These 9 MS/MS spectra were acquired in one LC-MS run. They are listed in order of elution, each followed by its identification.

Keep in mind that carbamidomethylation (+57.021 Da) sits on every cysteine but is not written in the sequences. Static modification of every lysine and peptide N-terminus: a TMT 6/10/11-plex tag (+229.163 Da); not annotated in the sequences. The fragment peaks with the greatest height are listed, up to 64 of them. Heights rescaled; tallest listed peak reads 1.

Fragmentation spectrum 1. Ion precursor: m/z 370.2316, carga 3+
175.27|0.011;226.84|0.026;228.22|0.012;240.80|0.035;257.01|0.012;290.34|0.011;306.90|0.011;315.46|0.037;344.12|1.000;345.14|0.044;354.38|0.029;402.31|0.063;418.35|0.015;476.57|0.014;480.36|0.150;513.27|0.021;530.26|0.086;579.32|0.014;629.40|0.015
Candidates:
1. IHVQQVR, probability 99%
Cleavages seen: 3 of 6
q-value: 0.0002
Annotation: {"240.80": "b2 2+", "354.38": "b4 2+", "402.31": "y3", "480.36": "b2", "513.27": "y4-NH3", "530.26": "y4", "629.40": "y5"}

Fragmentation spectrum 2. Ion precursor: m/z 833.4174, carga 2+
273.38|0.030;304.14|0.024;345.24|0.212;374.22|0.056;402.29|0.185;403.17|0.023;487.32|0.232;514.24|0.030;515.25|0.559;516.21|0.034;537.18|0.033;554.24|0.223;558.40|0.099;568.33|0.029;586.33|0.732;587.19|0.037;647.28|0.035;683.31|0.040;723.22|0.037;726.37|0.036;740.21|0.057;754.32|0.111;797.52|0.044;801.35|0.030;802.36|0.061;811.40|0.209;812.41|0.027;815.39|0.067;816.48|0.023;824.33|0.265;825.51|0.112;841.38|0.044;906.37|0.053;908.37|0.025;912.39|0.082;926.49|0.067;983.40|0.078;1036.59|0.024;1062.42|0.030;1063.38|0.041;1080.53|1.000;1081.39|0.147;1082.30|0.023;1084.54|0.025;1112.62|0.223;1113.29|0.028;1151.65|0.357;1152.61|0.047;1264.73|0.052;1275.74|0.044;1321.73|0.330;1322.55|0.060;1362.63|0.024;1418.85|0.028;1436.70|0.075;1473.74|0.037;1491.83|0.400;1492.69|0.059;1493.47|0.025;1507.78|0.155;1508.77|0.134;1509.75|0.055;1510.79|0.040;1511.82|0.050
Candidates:
1. DGLAPAATGEYTDR, probability 99%
Cleavages seen: 11 of 13
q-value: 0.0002
Annotation: {"345.24": "b1", "402.29": "b2", "403.17": "b2 iso1", "487.32": "a3", "515.25": "b3", "516.21": "b3 iso1", "537.18": "y4-NH3", "554.24": "y4", "558.40": "a4", "568.33": "b4-H2O", "586.33": "b4", "587.19": "b4 iso1", "723.22": "y6-NH3", "726.37": "a6", "740.21": "y6", "754.32": "b6", "797.52": "a7", "841.38": "y7", "912.39": "y8", "926.49": "b8", "983.40": "y9", "1062.42": "y10-H2O", "1080.53": "y10", "1081.39": "y10 iso1", "1112.62": "b10", "1151.65": "y11", "1152.61": "y11 iso1", "1264.73": "y12", "1275.74": "b11", "1321.73": "y13", "1322.55": "y13 iso1", "1473.74": "b13-H2O", "1491.83": "b13", "1492.69": "b13 iso1"}

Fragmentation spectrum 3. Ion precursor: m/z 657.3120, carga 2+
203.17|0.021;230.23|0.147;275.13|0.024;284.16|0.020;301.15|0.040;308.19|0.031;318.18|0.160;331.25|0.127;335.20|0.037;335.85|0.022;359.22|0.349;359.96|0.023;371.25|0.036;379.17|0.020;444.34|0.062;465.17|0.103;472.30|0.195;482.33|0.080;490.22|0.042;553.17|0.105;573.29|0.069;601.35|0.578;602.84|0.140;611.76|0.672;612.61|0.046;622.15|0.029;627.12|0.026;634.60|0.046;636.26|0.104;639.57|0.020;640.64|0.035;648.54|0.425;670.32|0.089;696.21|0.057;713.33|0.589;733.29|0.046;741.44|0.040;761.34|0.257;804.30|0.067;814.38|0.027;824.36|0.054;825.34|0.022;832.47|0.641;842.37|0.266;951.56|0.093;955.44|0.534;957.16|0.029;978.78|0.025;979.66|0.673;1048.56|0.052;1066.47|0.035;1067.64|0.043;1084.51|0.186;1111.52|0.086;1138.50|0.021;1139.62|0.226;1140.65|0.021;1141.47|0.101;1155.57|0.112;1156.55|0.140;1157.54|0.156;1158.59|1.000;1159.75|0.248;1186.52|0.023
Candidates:
1. ELECAFCR, probability 99%
Cleavages seen: 7 of 7
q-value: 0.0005
Annotation: {"318.18": "y2-NH3", "331.25": "a1", "335.20": "y2", "359.22": "b1", "444.34": "a2", "465.17": "y3-NH3", "472.30": "b2", "482.33": "y3", "553.17": "y4", "573.29": "a3", "601.35": "b3", "648.54": "precursor-H2O 2+", "696.21": "y5-NH3", "713.33": "y5", "761.34": "b4", "814.38": "b5-H2O", "824.36": "y6-H2O", "832.47": "b5", "842.37": "y6", "955.44": "y7", "979.66": "b6", "1111.52": "a7", "1139.62": "b7", "1140.65": "b7 iso1"}

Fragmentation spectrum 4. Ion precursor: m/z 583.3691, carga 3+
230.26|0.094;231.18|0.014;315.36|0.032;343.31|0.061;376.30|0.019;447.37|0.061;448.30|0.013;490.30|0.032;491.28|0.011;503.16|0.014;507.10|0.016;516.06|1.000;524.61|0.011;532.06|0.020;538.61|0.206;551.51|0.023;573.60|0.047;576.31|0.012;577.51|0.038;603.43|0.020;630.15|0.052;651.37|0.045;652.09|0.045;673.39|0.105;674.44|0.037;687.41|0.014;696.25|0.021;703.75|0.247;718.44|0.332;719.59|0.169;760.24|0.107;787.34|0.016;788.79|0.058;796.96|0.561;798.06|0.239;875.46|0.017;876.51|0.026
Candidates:
1. IFIDKPEAK, probability 99%
Cleavages seen: 7 of 8
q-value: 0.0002
Annotation: {"315.36": "a1", "343.31": "b1", "376.30": "y1", "447.37": "y2", "448.30": "y2 iso1", "490.30": "b2", "491.28": "b2 iso1", "516.06": "y5 2+", "538.61": "b5 2+", "573.60": "y6 2+", "577.51": "precursor-H2O 3+", "603.43": "b3", "630.15": "y7 2+", "651.37": "b7 2+", "673.39": "y4", "674.44": "y4 iso1", "703.75": "y8 2+", "718.44": "b4", "719.59": "b4 iso1"}

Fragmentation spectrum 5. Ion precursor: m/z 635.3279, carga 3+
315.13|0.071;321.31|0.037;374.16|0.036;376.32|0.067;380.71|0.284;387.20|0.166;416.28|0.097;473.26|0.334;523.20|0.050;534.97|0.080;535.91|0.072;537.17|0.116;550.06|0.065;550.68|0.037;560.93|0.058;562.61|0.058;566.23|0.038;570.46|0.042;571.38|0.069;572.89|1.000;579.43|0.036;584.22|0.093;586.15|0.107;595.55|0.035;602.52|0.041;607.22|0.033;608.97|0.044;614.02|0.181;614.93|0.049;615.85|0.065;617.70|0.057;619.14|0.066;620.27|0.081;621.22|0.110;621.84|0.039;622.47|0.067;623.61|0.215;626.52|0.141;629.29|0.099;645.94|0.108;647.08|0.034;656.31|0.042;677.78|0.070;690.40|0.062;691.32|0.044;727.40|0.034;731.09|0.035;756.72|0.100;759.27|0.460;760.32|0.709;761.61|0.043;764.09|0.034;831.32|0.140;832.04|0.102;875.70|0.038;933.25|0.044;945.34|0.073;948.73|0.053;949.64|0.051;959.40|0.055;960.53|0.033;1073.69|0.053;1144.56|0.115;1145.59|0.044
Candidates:
1. NCAALWQAPLYPDR, probability 99%
Cleavages seen: 5 of 13
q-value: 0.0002
Annotation: {"380.71": "y6 2+", "387.20": "y3", "416.28": "y7 2+", "473.26": "b6 2+", "537.17": "b7 2+", "572.89": "b8 2+", "677.78": "b10 2+", "759.27": "b5 or b11 2+", "760.32": "y6", "831.32": "y7", "945.34": "b6", "959.40": "y8", "960.53": "y8 iso1", "1144.56": "b8"}

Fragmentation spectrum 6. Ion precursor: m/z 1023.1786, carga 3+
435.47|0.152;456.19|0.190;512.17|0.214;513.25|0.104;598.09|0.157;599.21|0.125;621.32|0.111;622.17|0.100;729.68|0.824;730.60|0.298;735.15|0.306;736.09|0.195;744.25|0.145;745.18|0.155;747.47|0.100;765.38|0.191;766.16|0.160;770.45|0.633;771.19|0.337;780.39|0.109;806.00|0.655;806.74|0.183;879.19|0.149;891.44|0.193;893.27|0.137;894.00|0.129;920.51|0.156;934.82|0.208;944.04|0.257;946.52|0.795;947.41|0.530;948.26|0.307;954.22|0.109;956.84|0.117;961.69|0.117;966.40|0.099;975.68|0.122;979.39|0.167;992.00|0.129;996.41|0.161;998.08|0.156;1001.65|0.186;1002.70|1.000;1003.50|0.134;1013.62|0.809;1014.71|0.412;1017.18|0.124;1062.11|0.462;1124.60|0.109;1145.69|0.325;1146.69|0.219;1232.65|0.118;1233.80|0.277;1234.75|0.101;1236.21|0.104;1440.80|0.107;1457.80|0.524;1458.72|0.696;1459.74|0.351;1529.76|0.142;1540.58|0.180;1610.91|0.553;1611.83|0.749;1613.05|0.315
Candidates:
1. AQEADPTAPSAEAAAPGASGAAPVEADFLR, probability 90%
Cleavages seen: 8 of 29
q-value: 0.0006
Annotation: {"435.47": "y3", "621.32": "y5", "729.68": "y15 2+", "765.38": "y16 2+", "770.45": "b14 2+", "806.00": "b15 2+", "946.52": "y8", "947.41": "y8 iso1", "1013.62": "b8", "1014.71": "b8 iso1", "1145.69": "y11", "1146.69": "y11 iso1", "1232.65": "y12", "1440.80": "a13 or y15-NH3", "1457.80": "y15", "1610.91": "b15"}

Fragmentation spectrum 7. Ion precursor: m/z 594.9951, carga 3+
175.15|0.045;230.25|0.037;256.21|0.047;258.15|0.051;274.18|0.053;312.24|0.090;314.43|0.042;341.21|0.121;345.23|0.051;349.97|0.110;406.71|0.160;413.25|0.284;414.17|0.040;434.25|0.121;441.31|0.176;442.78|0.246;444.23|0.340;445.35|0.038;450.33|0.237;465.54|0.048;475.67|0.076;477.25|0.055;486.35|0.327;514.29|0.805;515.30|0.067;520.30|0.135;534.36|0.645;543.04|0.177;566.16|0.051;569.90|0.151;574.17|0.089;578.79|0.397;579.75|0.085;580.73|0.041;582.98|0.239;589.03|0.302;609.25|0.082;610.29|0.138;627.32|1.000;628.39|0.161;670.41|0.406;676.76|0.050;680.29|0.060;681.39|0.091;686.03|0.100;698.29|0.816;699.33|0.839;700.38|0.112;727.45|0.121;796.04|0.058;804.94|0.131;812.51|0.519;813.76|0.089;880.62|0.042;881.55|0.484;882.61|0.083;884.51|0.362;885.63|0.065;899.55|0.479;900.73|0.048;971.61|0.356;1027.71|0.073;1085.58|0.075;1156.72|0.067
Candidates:
1. VDPSALSWALTTHR, probability 99%
Cleavages seen: 10 of 13
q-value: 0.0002
Annotation: {"175.15": "y1", "312.24": "y2", "314.43": "y5 2+", "349.97": "y6 2+", "413.25": "y3", "414.17": "y3 iso1", "441.31": "b7-H2O 2+ or y12-H2O 3+", "442.78": "y7 2+", "444.23": "b2", "445.35": "b2 iso1", "450.33": "b7 2+", "477.25": "y8-H2O 2+", "486.35": "y8 2+", "514.29": "y4", "515.30": "y4 iso1", "543.04": "y9 2+", "578.79": "b9 2+ or y10 2+", "589.03": "precursor-H2O 3+", "610.29": "b4-H2O or y5-NH3", "627.32": "y5", "670.41": "y12 2+", "681.39": "b5-H2O or y6-NH3", "686.03": "b11 2+", "698.29": "y6", "699.33": "b5", "700.38": "b5 iso1", "727.45": "b12-H2O 2+", "796.04": "b13-H2O 2+", "804.94": "b13 2+", "812.51": "b6", "881.55": "b7-H2O", "882.61": "b7-H2O iso1", "884.51": "y7", "885.63": "y7 iso1", "899.55": "b7", "900.73": "b7 iso1", "971.61": "y8", "1085.58": "b8", "1156.72": "b9"}

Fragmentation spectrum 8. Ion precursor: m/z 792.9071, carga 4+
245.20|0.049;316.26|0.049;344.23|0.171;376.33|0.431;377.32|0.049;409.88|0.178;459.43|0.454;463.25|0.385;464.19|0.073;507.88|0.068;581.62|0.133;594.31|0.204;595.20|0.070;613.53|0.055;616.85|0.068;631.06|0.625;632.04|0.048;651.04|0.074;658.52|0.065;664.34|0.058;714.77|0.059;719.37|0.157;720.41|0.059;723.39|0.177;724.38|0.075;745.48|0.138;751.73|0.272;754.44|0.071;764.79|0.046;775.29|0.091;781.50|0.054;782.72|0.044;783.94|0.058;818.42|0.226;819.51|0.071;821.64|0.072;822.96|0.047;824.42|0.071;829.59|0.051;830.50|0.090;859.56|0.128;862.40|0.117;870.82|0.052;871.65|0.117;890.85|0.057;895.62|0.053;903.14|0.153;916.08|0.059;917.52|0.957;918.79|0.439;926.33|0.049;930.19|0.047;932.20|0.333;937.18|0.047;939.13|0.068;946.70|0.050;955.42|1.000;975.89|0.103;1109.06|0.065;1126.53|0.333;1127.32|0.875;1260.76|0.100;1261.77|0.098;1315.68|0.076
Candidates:
1. M(+15.99)GAVDVVPFVPVANVTTDECVEMSK, probability 99%
Cleavages seen: 9 of 24
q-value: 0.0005
Annotation: {"376.33": "y1", "409.88": "b6 2+", "459.43": "b7 2+", "463.25": "y2", "464.19": "y2 iso1", "594.31": "y3", "595.20": "y3 iso1", "631.06": "b10 2+", "664.34": "y9 2+", "719.37": "b5", "720.41": "b5 iso1", "723.39": "y4", "724.38": "y4 iso1", "818.42": "b6", "819.51": "b6 iso1", "917.52": "b7", "955.42": "y15 2+", "1126.53": "y18 2+", "1260.76": "b10", "1261.77": "b10 iso1"}

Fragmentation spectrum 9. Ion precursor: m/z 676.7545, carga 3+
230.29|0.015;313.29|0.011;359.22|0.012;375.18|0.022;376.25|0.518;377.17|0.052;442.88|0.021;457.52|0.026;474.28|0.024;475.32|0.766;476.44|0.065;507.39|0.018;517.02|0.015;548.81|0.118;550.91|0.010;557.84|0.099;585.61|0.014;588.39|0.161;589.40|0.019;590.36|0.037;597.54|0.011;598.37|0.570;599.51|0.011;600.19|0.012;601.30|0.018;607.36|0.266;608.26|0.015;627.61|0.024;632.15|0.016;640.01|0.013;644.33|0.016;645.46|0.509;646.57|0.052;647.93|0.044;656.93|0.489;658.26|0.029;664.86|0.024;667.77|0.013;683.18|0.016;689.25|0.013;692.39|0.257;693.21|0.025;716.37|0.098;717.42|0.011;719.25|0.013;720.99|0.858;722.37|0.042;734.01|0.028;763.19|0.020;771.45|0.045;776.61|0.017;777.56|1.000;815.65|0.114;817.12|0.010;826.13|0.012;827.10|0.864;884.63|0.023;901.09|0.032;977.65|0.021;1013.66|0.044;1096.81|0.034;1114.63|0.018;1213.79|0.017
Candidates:
1. TNGVGLLETVVAGLVK, probability 99%
Cleavages seen: 11 of 15
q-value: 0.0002
Annotation: {"376.25": "y1", "377.17": "y1 iso1", "474.28": "a3", "475.32": "y2", "476.44": "y2 iso1", "548.81": "b9-H2O 2+", "557.84": "b9 2+", "588.39": "y3", "589.40": "y3 iso1", "598.37": "b10-H2O 2+", "607.36": "b10 2+", "645.46": "y4", "646.57": "y4 iso1", "647.93": "b11-H2O 2+", "656.93": "b11 2+", "658.26": "b5", "692.39": "b12 2+", "716.37": "y5", "717.42": "y5 iso1", "720.99": "b13 2+", "771.45": "b6", "777.56": "b14 2+", "815.65": "y6", "827.10": "b15 2+", "884.63": "b7", "1013.66": "b8", "1114.63": "b9"}

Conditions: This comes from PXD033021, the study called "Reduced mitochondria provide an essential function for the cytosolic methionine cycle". Source species: Paratrimastix pyriformis. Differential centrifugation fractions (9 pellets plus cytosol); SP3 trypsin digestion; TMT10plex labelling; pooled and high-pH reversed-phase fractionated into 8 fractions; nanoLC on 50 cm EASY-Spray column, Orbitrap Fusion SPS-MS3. Sample details: material: cells; tmt channels: differential centrifugation subcellular fractions (LOPIT). Digestion of the proteins employed trypsin. Instrument: Orbitrap Fusion; fragmentation: CID. Low-resolution MS/MS; allow 0.5 m/z on fragment masses.